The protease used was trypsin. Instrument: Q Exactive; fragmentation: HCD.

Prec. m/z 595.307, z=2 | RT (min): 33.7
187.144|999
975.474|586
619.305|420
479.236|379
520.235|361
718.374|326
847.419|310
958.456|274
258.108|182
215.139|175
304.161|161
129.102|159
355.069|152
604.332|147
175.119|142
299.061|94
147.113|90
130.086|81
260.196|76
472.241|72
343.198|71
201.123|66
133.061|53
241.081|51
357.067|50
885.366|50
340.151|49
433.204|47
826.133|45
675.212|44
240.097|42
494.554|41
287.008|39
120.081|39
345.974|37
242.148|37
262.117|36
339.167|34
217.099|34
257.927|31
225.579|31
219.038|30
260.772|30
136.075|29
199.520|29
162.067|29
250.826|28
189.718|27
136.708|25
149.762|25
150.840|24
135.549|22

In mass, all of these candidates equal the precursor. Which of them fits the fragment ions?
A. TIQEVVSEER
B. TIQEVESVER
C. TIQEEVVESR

Selected: A, TIQEVVSEER. Counting the matched b and y ions gives 11 for A, 9 for B and 7 for C.

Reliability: almost certain
Assignments: y1 (175.119) | y2 (304.161) | y3 (433.204) | y4 (520.235) | y5 (619.305) | y6 (718.374) | y7 (847.419) | y8 (975.474) | b2 (215.139) | b3 (343.198) | b4 (472.241) | y8-17 (958.456) | y8-18(2+) (479.236) | a2 (187.144) | internal-QE-18 (240.097) | internal-IQ (242.148) | internal-QE (258.108)